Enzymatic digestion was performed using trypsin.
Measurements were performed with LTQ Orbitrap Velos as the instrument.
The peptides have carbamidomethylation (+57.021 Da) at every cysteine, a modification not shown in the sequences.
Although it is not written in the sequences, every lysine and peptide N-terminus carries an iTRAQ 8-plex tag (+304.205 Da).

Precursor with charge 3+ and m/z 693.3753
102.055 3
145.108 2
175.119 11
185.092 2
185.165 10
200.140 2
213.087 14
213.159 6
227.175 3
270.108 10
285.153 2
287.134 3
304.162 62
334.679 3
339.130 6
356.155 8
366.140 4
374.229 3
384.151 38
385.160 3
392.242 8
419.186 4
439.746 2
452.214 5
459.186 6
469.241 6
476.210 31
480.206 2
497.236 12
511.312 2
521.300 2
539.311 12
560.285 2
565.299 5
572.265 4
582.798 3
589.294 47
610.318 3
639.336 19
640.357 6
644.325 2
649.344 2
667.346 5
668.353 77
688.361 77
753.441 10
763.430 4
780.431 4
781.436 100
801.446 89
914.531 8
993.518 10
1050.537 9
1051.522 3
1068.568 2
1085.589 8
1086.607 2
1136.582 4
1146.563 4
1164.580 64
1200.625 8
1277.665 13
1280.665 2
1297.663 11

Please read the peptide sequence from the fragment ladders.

Precursor neutral mass is 2077.104 Da (m/z 693.3753, charge state 3+).

The y ions, taken from the C-terminus, build up from water plus a proton (19.018):
y1 175.119: +156.101 = R
y2 304.162: +129.043 = E
y3 419.186: +115.024 = maybe D
y4 476.210: +57.024 = G
y5 589.294: +113.084 = L/I
y6 688.361: +99.067 = V
y7 801.446: +113.085 = L/I
y8 914.531: +113.085 = L/I
y10 1085.589: +171.058 = a mass that would fit G + N
y11 1200.625: +115.036 = D
y12 1297.663: +97.038 = P
Beyond the last y ion, up to the whole peptide (MH+): 780.45 = a gap, left open

From a start of one proton (1.007), the b ions read from the N-terminal end:
b1 392.242: +391.235 = S with the terminal +304.21
b2 539.311: +147.069 = F
b3 668.353: +129.042 = E
b4 781.436: +113.083 = L/I
b6 993.518: +212.082 = a mass that would fit D + P
b7 1050.537: +57.019 = G
b8 1164.580: +114.043 = N
b9 1277.665: +113.085 = L/I

What the steps support is SFELPDGNLLVLG<115.024>ER; they leave the rest open. Leu and Ile weigh the same, so both are written L.

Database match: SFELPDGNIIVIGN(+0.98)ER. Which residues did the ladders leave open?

115.024 Da is N(+0.98), whose residues add up to 115.027.
Peptide mass: 2077.100 Da (calculated).

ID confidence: very strong
Assigned peaks:
ion	m/z
b4	781.436
y7	801.446
y6	688.361
b3	668.353
b8	1164.580
y2	304.162
y5	589.294
int(PDGN)	384.151
y4	476.210
int(PD)	213.087
b9	1277.665
b2	539.311
int(PDGNI)	497.236
y1	175.119
y12	1297.663
b6	993.518
a4	753.441
int(PDG)	270.108
int(IV-CO)	185.165
b7	1050.537
y10	1085.589
b1	392.242
y8	914.531
y11	1200.625
y4-NH3	459.186
int(IV)	213.159
a3	640.357
b8-H2O	1146.563
y5-NH3	572.265
b4-H2O	763.430
y3	419.186
a8	1136.582
y2-NH3	287.134
Imm-E	102.055
int(II)	227.175
int(PDGNII)	610.318
a2	511.312
y12(2+)	649.344
int(PD-CO)	185.092
b2-H2O	521.300
int(GNI)	285.153
y10-NH3	1068.568